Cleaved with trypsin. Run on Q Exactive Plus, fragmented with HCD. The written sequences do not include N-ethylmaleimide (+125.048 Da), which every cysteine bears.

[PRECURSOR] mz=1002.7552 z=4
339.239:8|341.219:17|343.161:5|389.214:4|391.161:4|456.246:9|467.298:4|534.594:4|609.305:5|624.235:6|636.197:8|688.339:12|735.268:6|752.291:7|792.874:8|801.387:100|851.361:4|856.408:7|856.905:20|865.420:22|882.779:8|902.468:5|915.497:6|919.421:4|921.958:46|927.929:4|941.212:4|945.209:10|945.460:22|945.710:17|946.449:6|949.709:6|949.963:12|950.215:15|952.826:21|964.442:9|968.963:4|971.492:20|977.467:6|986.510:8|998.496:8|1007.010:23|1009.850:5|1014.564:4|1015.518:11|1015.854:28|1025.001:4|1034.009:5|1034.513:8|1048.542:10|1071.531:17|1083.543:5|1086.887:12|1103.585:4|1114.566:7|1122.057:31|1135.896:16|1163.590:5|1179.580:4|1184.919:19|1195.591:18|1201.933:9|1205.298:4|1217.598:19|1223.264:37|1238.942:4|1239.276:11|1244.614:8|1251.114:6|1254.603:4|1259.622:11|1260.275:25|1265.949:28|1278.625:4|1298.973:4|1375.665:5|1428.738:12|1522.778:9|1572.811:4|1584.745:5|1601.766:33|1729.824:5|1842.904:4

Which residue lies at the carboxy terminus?
Lysine (K).

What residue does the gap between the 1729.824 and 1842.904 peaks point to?
The spacing comes out at 113.080. That corresponds to leucine or isoleucine (L/I), residue mass 113.084.

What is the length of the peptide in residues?
Residue count: 35.

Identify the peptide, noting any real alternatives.
IVQDFM(+15.99)DVSTPLKQFTEAVLQPEGTPGREQNFNQK (prob. 99%)

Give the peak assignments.
y14 2+ at 801.387; y16 2+ at 921.958; y32 3+ at 1223.264; y14 at 1601.766; y20 2+ at 1122.057; y27 3+ isotope at 1015.854; y33 3+ at 1265.949; y18 2+ at 1007.010; y15 2+ at 865.420; y25 3+ at 952.826; y15-NH3 2+ at 856.905; y17 2+ at 971.492; y10 at 1217.598; y31 3+ at 1184.919; y21 2+ at 1195.591; y19 2+ at 1071.531; b3 at 341.219; y30 3+ at 1135.896; y33 4+ 2nd isotope at 950.215; y12 2+ at 688.339; y33 4+ isotope at 949.963; y25 2+ at 1428.738; y29 3+ at 1086.887; y22 2+ at 1259.622; y27 3+ at 1015.518; y28 3+ at 1048.542; b4 at 456.246; b8 at 964.442; y27 2+ at 1522.778; b18 2+ isotope at 1034.513; y23 3+ at 882.779; y14-NH3 2+ at 792.874; b17 2+ at 998.496; y26 3+ at 986.510; int(PLK) at 339.239; y15-H2O 2+ at 856.408; y22-NH3 2+ at 1251.114; y33 4+ at 949.709; y15 at 1729.824; int(VQD) at 343.161; y10 2+ at 609.305; y12 at 1375.665; y14-NH3 at 1584.745; b18 2+ at 1034.009; b19 2+ at 1083.543; y34 3+ at 1298.973; y16 at 1842.904; y3 at 389.214; b18-H2O 2+ at 1025.001; int(PLKQ) at 467.298; y14 3+ at 534.594; int(QDF) at 391.161